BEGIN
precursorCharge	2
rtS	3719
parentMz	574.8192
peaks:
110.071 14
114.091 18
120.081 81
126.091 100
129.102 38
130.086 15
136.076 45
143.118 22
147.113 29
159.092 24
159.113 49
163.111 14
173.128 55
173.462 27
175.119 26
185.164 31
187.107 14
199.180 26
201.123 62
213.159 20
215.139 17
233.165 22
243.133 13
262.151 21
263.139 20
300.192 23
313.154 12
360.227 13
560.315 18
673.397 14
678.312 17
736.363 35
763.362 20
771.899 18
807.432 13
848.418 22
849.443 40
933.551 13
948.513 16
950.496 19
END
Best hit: SLVLFDEIGR (45%); or SLVLFDELGR (45%)
I/L variants: identical fragment masses.
Neutral mass: 1147.624 Da
Annotation, assuming the first: 175.119 [y1], 736.363 [y6], 849.443 [y7], 948.513 [y8], 201.123 [b2], 300.192 [b3], 173.128 [a2], 360.227 [int(VLF)], 120.081 [immonium F]

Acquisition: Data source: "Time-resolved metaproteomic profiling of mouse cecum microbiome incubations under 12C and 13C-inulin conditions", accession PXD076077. Proteins were cut into peptides with trypsin. Mass spectrometer: Orbitrap Fusion. Fragmentation method: HCD.